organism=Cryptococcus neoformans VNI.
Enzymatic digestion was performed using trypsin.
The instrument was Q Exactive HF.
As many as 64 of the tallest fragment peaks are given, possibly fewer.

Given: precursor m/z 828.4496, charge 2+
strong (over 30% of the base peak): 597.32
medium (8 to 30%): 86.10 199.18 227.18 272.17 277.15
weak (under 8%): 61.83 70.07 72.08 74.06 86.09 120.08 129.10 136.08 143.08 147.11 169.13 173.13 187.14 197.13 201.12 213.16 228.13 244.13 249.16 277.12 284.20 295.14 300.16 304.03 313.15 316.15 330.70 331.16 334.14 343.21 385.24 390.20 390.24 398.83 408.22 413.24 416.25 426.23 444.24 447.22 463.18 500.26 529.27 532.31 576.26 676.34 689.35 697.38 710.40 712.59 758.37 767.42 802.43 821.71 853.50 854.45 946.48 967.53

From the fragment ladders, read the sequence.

The precursor appears at m/z 828.4496 with charge 2+; its neutral mass is 1654.885 Da.

Take water plus a proton (19.018) as the start and read the y series from the C-terminus:
y2 272.17: +253.15 = a gap that may be P + R (this step gives no order)
y4 500.26: +228.09 = a gap that may be M + P, or N + N (this step gives no order)
y5 597.32: +97.06 = P
y6 710.40: +113.08 = L/I
y7 767.42: +57.02 = G
y8 854.45: +87.03 = S
y9 967.53: +113.08 = L/I
Last y ion to whole peptide (MH+): 688.36 = a gap of unknown composition

The b-ion series, read from the N-terminus, with a start of 1.007 (one proton):
b2 227.18: +226.17 = tentatively L/I + L/I
b3 284.20: +57.02 = G
b4 413.24: +129.04 = E
b6 689.35: +276.11 = a gap that may be E + F (this step gives no order)
b7 802.43: +113.08 = L/I
b9 946.48: +144.05 = a gap that may be G + S (this step gives no order)

These singly charged ions give only part of the sequence: (226.17 Da)GE(276.11 Da)LSGLP(228.09 Da)(253.15 Da). Mass does not tell L from I, so L stands for either.

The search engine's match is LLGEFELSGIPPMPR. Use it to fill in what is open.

226.17 Da is LL, whose residues add up to 226.168.
276.11 Da is FE, whose residues add up to 276.111.
228.09 Da is PM, whose residues add up to 228.093.
253.15 Da is PR, whose residues add up to 253.154.
Its calculated mass is 1654.875 Da, and the precursor gives 1654.885.

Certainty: probable
Assignments:
597.32 y5+
86.10 imm(L/I)
199.18 a2+
272.17 y2+
227.18 b2+
70.07 imm(P)
413.24 b4+
120.08 imm(F)
500.26 y4+
767.42 y7+
854.45 y8+
689.35 b6+
284.20 b3+
334.14 int(GEF)
277.12 int(EF)
201.12 int(LS)
390.20 int(FEL)
447.22 int(LGEF)
710.40 y6+
385.24 a4+
802.43 b7+
173.13 int(LS-CO)
463.18 int(GEFE)
300.16 int(LGE)
946.48 b9+
967.53 y9+